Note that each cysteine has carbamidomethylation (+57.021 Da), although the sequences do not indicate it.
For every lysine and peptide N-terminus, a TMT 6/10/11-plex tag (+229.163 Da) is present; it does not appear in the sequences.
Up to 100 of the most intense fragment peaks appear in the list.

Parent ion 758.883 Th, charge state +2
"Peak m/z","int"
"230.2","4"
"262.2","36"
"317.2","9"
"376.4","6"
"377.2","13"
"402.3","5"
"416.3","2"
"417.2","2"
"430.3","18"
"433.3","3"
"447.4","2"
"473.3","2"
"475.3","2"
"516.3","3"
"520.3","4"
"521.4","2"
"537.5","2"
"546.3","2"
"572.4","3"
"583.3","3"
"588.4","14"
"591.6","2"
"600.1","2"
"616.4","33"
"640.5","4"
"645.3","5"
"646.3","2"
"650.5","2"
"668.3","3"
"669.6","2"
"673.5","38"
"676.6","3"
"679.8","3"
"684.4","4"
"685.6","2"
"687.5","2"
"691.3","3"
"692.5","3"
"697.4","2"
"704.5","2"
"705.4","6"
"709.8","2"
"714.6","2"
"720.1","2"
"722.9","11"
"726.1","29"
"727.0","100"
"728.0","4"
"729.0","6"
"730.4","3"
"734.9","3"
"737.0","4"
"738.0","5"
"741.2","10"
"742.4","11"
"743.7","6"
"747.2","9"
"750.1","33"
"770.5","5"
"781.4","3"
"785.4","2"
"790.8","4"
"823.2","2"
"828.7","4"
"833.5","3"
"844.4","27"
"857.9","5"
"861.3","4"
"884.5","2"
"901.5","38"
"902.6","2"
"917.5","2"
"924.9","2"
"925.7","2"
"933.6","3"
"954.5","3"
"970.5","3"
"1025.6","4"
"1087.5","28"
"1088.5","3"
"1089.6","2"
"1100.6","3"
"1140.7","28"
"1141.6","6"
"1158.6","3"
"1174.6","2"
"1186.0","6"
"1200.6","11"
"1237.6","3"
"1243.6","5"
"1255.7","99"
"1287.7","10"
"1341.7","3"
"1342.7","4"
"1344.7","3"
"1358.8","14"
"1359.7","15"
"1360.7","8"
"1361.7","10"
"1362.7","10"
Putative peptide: SLWGPPSADDSR, 99%
Mods: only the fixed ones
Calculated monoisotopic mass: 1515.7521 Da
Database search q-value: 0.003
Protein: Trinucleotide repeat-containing gene 6C protein (TNRC6C, Q9HCJ0)
Location: 1903-1914
Species: Homo sapiens
Precursor neutral mass: 1515.751 Da
Assigned peaks: y2 (262.2); b1 (317.2); y3 (377.2); a2 (402.3); b2 (430.3); y4-NH3 (475.3); y5-NH3 (546.3); a3 (588.4); b3 (616.4); b4 (673.5); y7-NH3 (730.4); a5 (742.4); y7 (747.2); prec-H2O++ (750.1); b5 (770.5); y8 (844.4); y9-NH3 (884.5); y9 (901.5); y9 M+1 (902.6); b7 (954.5); b8 (1025.6); y10 (1087.5); y10 M+1 (1088.5); b9 (1140.7); b9 M+1 (1141.6); y11 (1200.6); b10-H2O (1237.6); b10 (1255.7); b11 (1342.7)

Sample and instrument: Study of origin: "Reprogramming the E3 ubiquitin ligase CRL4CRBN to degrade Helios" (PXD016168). The sample was taken from Homo sapiens. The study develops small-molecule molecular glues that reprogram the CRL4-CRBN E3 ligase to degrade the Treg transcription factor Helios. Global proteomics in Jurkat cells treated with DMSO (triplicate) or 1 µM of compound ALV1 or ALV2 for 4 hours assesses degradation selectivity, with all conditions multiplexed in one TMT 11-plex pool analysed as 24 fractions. Experimental condition: run type: fraction series; strain: Jurkat; material: cells; health: T-cell acute lymphoblastic leukemia cell line; time: 4 hours; tmt channels: vehicle (DMSO) x3, ALV1 1 µM, ALV2 1 µM; fraction: 22. The peptides come from proteins digested with trypsin. For these measurements the instrument was Orbitrap Fusion Lumos and fragmentation was done by CID. Fragment tolerance: 0.5 m/z.